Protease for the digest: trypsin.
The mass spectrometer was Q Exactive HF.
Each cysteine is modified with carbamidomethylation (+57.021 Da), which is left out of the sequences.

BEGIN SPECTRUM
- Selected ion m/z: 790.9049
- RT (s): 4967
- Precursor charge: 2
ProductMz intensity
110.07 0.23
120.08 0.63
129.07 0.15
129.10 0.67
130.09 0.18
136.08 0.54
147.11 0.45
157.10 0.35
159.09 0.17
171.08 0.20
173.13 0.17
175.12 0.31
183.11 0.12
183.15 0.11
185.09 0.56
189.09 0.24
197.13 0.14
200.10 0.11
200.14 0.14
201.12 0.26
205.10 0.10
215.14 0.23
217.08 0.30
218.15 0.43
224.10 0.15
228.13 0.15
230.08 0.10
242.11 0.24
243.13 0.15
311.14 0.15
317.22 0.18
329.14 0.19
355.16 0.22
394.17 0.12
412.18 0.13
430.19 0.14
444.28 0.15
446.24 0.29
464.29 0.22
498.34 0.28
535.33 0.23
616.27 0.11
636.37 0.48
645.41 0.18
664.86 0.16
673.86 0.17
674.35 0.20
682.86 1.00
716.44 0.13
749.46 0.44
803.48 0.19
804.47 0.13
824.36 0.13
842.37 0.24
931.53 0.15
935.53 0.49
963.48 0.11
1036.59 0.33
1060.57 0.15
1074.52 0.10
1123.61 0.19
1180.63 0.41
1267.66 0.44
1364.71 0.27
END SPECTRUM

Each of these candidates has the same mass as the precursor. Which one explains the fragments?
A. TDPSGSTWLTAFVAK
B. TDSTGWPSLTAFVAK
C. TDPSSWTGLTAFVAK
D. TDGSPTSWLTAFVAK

A. Matched b and y ions by option: 15 for A, 10 for B, 12 for C and 12 for D.

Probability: 99%
Fragment assignments: 120.08 = Imm-F, 129.10 = y1-H2O, 130.09 = y1-NH3, 147.11 = y1, 157.10 = PS-CO internal, 159.09 = Imm-W, 185.09 = PS internal, 189.09 = a2, 197.13 = LT-H2O internal, 200.14 = y2-H2O, 201.12 = y2-NH3, 215.14 = LT internal, 217.08 = b2, 218.15 = y2, 224.10 = PSG-H2O internal, 242.11 = PSG internal, 317.22 = y3, 329.14 = PSGS internal, 430.19 = PSGST internal, 464.29 = y4, 535.33 = y5, 616.27 = PSGSTW internal, 636.37 = y6, 673.86 = y13-H2O++, 674.35 = y13-NH3++, 682.86 = y13++, 749.46 = y7, 935.53 = y8, 1036.59 = y9, 1123.61 = y10, 1180.63 = y11, 1267.66 = y12, 1364.71 = y13